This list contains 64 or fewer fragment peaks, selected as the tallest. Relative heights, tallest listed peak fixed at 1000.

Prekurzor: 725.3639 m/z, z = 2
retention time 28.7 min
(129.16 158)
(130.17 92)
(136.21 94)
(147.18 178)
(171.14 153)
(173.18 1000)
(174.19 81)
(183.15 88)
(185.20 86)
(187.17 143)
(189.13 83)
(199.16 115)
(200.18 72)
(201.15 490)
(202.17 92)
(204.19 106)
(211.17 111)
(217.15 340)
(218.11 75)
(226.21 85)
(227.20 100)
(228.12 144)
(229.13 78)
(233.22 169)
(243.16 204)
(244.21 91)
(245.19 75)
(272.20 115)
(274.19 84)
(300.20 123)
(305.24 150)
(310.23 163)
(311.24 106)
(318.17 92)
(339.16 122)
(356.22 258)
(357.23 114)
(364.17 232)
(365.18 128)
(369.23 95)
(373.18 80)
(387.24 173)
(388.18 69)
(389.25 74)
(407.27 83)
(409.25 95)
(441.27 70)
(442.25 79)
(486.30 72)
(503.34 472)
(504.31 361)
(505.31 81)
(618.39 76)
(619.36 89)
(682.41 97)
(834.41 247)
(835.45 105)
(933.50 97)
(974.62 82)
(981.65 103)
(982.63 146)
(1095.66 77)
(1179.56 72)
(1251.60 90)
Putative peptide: TDFINQIDPTTGK
Match probability: 99%
Runners-up: none
Formula: C63H100N16O23; Precursor error: -1.0 ppm; Intensity explained: 24%; Cleavages seen: 7 of 12; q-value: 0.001; Precursor neutral mass: 1448.713 Da; Order taken from the database: T1-D2, I4-I7, P9-T10
Annotation: 503.34 is y5, 217.15 is b2, 364.17 is b3, 147.18 is y1, 129.16 is y1-H2O, 305.24 is y3, 187.17 is y2-NH3, 199.16 is b2-H2O, 204.19 is y2, 189.13 is a2, 618.39 is y6, 389.25 is y4-NH3, 486.30 is y5-NH3

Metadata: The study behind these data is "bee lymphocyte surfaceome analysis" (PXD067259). The sample comes from Apis mellifera. Recorded for this sample: material: hemocytes; extract: cell-surface tryptic shaving peptides. The digestion used trypsin. Fragmentation was carried out by HCD, with Orbitrap Exploris 240 as the instrument. MS2 resolution: low (0.5 m/z tolerance).